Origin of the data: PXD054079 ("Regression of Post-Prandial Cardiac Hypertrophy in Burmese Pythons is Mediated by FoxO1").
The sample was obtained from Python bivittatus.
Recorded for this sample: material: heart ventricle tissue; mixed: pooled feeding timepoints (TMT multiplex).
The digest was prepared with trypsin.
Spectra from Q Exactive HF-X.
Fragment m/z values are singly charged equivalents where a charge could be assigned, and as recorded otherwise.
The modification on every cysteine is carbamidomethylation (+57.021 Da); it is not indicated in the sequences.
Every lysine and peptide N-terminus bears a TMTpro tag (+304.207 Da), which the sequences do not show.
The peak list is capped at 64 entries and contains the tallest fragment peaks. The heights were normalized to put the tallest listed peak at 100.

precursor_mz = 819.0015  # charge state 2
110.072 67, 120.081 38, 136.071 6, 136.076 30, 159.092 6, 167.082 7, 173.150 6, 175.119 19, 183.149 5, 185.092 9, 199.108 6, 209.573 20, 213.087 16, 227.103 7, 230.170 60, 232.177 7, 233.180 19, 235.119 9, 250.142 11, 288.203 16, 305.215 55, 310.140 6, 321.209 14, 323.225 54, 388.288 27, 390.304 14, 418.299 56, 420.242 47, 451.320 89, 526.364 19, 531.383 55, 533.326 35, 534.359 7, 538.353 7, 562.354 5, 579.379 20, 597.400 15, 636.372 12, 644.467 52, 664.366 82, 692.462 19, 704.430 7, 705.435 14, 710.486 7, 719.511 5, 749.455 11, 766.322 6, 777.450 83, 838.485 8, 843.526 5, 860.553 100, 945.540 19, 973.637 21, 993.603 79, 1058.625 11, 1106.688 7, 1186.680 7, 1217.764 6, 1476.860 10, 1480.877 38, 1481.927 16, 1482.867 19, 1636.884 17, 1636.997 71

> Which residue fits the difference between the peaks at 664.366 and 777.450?
Peak-to-peak difference 113.084; matches leucine or isoleucine (L/I), residue mass 113.084.

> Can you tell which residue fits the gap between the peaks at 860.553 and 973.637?
The peaks are 113.084 apart, matching leucine or isoleucine (L/I) with residue mass 113.084.

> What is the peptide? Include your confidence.
DLMLPALQK - firm, 99%

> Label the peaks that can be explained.
305.215: tag ion | 420.242: b1 | 451.320: y1 | 533.326: b2 | 562.354: y2-NH3 | 579.379: y2 | 636.372: a3 | 664.366: b3 | 692.462: y3 | 749.455: a4 | 777.450: b4 | 843.526: y5-NH3 | 860.553: y5 | 945.540: b6 | 973.637: y6 | 1058.625: b7 | 1186.680: b8 | 1217.764: y8 | 1636.997: precursor

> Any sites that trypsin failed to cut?
No.

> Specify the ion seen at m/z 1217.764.
m/z 1217.764 = y8; the last 8 residues (LMLPALQK), charge 1+.

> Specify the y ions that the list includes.
y1, y2, y3, y5, y6 and y8.